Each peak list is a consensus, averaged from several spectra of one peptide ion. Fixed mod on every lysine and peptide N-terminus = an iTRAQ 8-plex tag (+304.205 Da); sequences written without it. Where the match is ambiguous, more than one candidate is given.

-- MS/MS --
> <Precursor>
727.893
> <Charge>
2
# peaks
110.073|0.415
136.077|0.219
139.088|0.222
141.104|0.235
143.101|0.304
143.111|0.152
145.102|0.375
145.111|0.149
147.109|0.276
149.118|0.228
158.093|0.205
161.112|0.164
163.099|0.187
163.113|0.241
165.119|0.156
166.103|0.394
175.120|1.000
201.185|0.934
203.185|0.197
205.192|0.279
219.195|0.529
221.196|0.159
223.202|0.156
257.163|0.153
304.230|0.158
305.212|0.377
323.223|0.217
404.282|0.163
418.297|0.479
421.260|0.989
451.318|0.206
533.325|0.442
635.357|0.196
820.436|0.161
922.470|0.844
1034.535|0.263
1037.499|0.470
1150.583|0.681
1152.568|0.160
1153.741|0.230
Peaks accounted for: 175.120 [y1 +R]; 421.260 [y3 +FV]; 635.357 [y5 +VD]; 922.470 [y8 +GTE]; 1037.499 [y9 +D]; 418.297 [b1 +I]; 533.325 [b2 +D]; 820.436 [b5 +GTE]; 1034.535 [b7 +VD]; 158.093 [y1-NH3]; 257.163 [y2-NH3]; 305.212 [tag ion]
Interpretation: IDGTEVDFVR
Match probability: 99%
Molecular formula: C57[13C]7H103N16[15N]O21; Protein match: Iron-sulfur cluster assembly protein SufA (sufA, P77667); Location: 87-96; Species: Escherichia coli; Order taken from the database: G3-E5, V6-D7, F8-V9

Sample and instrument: The biological source of the sample is Escherichia coli. Precursors were fragmented using HCD.